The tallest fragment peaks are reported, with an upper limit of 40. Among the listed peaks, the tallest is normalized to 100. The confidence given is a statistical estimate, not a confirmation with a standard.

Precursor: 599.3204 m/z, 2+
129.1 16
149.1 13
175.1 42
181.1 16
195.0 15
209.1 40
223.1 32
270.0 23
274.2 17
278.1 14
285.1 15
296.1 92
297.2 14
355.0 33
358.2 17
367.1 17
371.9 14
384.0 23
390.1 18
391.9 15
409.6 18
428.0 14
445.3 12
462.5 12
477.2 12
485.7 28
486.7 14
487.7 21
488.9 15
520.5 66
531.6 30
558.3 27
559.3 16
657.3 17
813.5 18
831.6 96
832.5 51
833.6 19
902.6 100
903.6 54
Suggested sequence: TGHASSVLGNVR
How sure: almost certain, 99%
Close rivals: nothing close
Modified residues: none
Formula: C49H84N18O17
Calculated monoisotopic mass: 1196.6262 Da
Share of listed intensity explained: 55%
Bonds covered: 8 of 11
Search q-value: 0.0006
Protein match: t-SNARE coiled-coil homology domain-containing protein (FOXG_05496, A0A0J9UV68)
Protein positions: 210-221
Order not shown by the fragments: T1-G2, G9-N10
Marked peaks:
m/z 175.1: y1
m/z 274.2: y2
m/z 445.3: y4
m/z 558.3: y5
m/z 657.3: y6
m/z 831.6: y8
m/z 902.6: y9
m/z 520.5: y10²⁺
m/z 296.1: b3
m/z 367.1: b4
m/z 813.5: y8-H2O
m/z 278.1: b3-H2O
m/z 832.5: y8+i
m/z 903.6: y9+i

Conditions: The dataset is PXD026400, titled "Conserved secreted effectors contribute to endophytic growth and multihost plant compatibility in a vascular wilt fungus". The sample was sourced from Fusarium oxysporum f. sp. lycopersici 4287. The sample: strain: 4287; extract: secreted proteins, 3 kDa cutoff concentrate, in-gel trypsin digest. The peptides result from digestion with trypsin. Tandem mass spectra were obtained on LTQ Orbitrap Elite. Fragment masses are of low resolution, good to about 0.5 m/z.